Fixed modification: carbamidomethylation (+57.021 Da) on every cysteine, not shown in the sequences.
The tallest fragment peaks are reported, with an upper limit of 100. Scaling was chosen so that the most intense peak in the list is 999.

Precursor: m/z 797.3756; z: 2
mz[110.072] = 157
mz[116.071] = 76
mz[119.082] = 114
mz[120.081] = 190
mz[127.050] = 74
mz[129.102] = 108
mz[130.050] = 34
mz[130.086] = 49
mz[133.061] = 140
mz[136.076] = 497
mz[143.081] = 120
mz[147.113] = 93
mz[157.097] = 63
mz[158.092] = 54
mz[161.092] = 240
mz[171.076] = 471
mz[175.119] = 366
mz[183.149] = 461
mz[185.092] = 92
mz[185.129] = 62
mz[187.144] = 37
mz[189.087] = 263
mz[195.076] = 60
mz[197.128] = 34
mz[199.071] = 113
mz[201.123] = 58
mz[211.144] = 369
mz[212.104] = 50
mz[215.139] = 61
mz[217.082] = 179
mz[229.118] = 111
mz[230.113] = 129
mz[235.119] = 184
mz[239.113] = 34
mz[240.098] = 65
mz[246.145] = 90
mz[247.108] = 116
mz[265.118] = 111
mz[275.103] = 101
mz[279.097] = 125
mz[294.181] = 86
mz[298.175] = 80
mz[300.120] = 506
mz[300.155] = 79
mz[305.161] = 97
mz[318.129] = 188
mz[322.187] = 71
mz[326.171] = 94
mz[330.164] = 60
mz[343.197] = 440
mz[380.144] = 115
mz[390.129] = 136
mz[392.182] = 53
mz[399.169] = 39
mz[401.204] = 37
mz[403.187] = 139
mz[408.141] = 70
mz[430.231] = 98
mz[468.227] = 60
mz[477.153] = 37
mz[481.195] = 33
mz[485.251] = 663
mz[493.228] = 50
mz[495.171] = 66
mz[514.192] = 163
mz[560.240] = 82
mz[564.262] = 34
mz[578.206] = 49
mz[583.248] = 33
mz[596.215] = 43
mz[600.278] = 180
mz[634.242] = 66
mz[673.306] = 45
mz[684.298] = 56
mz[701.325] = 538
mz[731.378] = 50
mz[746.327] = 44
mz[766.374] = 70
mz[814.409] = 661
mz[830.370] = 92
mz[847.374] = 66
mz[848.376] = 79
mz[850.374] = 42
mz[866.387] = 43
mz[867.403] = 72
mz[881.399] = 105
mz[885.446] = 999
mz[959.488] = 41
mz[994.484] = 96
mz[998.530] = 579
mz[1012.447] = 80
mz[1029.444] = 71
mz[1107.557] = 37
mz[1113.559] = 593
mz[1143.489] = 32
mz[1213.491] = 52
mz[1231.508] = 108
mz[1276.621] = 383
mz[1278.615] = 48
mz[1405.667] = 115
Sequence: TSEYDLAITDYFR, 99%
Modifications: none | Formula: C72H104N16O25 | Precursor error: +0.5 ppm | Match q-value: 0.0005 | Neutral mass: 1592.737 Da | Cleavage: one end was not made by the enzyme
Assignments:
120.081 imm. F
136.076 imm. Y
158.092 y1-NH3+
161.092 a2+
171.076 b2-H2O+
175.119 y1+
185.129 int. LA
187.144 int. IT-CO
189.087 b2+
197.128 int. IT-H2O
199.071 int. SE-H2O
201.123 int. DL-CO
215.139 int. IT
217.082 int. SE
229.118 int. DL
279.097 int. YD
300.120 b3-H2O+
300.155 int. DLA
305.161 y2-NH3+
318.129 b3+
322.187 y2+
330.164 int. ITD
380.144 int. SEY
390.129 int. EYD-H2O
392.182 int. YDL
401.204 int. AITD
408.141 int. EYD
468.227 y3-NH3+
481.195 b4+
485.251 y3+
493.228 int. ITDY
495.171 int. SEYD
578.206 b5-H2O+
583.248 y4-NH3+
596.215 b5+
600.278 y4+
684.298 y5-NH3+
701.325 y5+
814.409 y6+
885.446 y7+
998.530 y8+
1113.559 y9+
1276.621 y10+
1405.667 y11+

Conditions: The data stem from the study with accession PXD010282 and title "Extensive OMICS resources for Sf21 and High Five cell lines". Species in the dataset: Spodoptera frugiperda and Trichoplusia ni. The sample: strain: Sf21; material: cells; extract: tryptic peptides, high pH reversed-phase prefractionated; method: MaxQuant Andromeda peak list, HCD FTMS. Proteins were proteolysed with trypsin. Multiply charged fragments may be listed at their singly charged m/z, since the data were charge-deconvoluted.